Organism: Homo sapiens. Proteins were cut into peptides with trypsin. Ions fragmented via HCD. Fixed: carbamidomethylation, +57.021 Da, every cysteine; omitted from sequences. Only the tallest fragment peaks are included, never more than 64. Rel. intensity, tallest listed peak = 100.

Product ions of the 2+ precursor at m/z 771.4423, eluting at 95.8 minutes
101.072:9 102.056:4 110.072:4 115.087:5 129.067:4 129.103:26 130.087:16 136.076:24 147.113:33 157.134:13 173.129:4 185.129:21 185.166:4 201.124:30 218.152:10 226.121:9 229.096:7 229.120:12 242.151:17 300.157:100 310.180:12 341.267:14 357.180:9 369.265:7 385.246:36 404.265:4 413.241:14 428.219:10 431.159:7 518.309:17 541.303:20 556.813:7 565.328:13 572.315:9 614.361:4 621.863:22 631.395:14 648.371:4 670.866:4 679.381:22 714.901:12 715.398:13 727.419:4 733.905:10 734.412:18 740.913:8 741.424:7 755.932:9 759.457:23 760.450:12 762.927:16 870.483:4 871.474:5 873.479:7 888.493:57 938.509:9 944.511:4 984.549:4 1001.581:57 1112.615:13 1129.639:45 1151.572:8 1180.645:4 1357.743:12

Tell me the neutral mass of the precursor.
1540.870 Da, obtained as 2 × (m/z − 1.00728).

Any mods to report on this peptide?
None to report.

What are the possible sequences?
LADIQIEQLNRTK 0.99

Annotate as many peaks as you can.
101.07 imm(Q)
102.06 imm(E)
129.10 y1-H2O
130.09 y1-NH3
147.11 y1
157.13 a2
185.13 b2
201.12 internal DI-CO
229.12 internal DI
242.15 internal IQ
300.16 b3
357.18 internal DIQ
385.25 a4
404.27 y3
413.24 b4
428.22 internal ADIQ
518.31 y4
541.30 b5
556.81 y9-NH3^2
565.33 y9^2
614.36 y5-NH3
621.86 y10^2
631.40 y5
670.87 y11-NH3^2
679.38 y11^2
714.90 y12^2
715.40 y12^2 M+1
759.46 y6
762.93 precursor-NH3^2
870.48 y7-H2O
871.47 y7-NH3
888.49 y7
984.55 y8-NH3
1001.58 y8
1112.62 y9-NH3
1129.64 y9
1357.74 y11